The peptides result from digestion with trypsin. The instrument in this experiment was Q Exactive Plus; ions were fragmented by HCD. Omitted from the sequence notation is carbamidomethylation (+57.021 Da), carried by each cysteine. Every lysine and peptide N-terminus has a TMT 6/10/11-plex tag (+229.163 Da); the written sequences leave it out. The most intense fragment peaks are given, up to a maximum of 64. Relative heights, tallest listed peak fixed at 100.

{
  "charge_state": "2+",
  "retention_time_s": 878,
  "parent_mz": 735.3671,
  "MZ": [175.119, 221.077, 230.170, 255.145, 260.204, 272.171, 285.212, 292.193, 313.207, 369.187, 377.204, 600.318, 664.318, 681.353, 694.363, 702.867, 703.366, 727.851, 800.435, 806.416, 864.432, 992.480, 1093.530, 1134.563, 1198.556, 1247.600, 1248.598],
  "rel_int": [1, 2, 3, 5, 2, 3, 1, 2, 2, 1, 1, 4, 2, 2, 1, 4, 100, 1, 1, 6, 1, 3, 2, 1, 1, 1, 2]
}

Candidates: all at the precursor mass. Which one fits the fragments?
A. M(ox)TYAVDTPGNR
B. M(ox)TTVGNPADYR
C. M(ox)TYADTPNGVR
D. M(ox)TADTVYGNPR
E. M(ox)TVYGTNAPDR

D, sequence M(ox)TADTVYGNPR. How many b and y ions match? 4 for A, 4 for B, 4 for C, 9 for D and 4 for E.

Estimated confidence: 0.99
Ion assignments: [(175.119, "y1"), (230.170, "intact tag"), (255.145, "y2-NH3"), (272.171, "y2"), (369.187, "y3-NH3"), (377.204, "b1"), (600.318, "b4-CH4SO"), (664.318, "b4"), (703.366, "parent-CH4SO(2+)"), (800.435, "b6-CH4SO"), (806.416, "y7"), (864.432, "b6"), (992.480, "y9"), (1093.530, "y10"), (1134.563, "b9-CH4SO"), (1198.556, "b9")]